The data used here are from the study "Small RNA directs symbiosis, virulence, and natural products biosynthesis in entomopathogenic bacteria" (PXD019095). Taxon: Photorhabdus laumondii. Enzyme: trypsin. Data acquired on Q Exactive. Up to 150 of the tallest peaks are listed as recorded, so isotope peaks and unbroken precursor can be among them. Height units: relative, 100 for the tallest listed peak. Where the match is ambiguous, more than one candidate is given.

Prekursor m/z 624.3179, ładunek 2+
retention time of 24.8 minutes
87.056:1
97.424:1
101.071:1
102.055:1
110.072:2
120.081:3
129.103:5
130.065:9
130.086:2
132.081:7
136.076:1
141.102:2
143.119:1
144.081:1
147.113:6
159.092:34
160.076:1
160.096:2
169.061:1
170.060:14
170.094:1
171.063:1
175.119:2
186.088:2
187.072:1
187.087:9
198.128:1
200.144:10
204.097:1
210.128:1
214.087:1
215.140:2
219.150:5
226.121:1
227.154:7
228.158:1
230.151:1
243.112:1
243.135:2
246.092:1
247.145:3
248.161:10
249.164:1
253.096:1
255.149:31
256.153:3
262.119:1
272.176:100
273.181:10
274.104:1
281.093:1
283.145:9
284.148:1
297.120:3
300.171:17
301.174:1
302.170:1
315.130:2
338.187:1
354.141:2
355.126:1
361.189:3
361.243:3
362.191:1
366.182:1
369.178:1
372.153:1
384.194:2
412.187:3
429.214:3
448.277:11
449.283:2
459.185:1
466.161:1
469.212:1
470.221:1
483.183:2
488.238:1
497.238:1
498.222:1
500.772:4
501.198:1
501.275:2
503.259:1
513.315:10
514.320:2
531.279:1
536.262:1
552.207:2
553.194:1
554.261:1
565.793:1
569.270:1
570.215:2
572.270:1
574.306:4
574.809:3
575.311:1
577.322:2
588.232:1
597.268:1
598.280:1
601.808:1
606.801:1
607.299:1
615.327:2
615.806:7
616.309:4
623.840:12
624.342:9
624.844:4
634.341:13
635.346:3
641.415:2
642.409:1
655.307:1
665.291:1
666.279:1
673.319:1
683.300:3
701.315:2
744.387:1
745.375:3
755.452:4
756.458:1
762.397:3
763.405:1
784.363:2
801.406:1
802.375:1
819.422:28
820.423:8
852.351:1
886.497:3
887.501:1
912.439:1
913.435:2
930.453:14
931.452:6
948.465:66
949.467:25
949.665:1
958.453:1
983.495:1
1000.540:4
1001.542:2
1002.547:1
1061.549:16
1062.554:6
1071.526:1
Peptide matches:
#1 WIEGQGESITK | 99%
Mods: none
Formula: C55H86N14O19
Calculated mass: 1246.6194 Da
Mass error: +1.5 ppm
Share of listed intensity explained: 63%
Bond coverage: 10 of 10
Species: Photorhabdus laumondii
Observed mass: 1246.621 Da
Order not fixed by the main ion series: none
Fragment ions: imm(Q) 101.071 | imm(E) 102.055 | y1-H2O 129.103 | y1-NH3 130.086 | y1 147.113 | imm(W) 159.092 | imm(W) 13C 160.096 | int(EG-H2O) 169.061 | int(GQ) 186.088 | int(EG) 187.072 | int(IT) 215.140 | y2-H2O 230.151 | int(GQG) 243.112 | int(IE) 243.135 | y2 248.161 | y2 13C 249.164 | a2 272.176 | a2 13C 273.181 | int(GES) 274.104 | int(EGQ-H2O) 297.120 | b2 300.171 | b2 13C 301.174 | int(SIT) 302.170 | int(EGQ) 315.130 | y3 361.243 | int(EGQG) 372.153 | b3 429.214 | y4 448.277 | y4 13C 449.283 | y10^2 531.279 | y5 577.322 | b5-NH3 597.268 | b5-NH3 13C 598.280 | precursor-NH3^2 615.806 | precursor-NH3^2 13C 616.309 | y6 634.341 | y6 13C 635.346 | y7-H2O 744.387 | y7-NH3 745.375 | y7 762.397 | y7 13C 763.405 | y8-H2O 801.406 | y8 819.422 | y8 13C 820.423 | y9-H2O 930.453 | y9-H2O 13C 931.452 | y9 948.465 | y9 13C 949.467 | y10 1061.549 | y10 13C 1062.554
Apparently also in the isolation window: VFNMNKPGALR [z=2] - y1 175.119 | b2 247.145 | b3 361.189 | y5 513.315 | y6 641.415 | y7 755.452 | y8 886.497 | y9 1000.540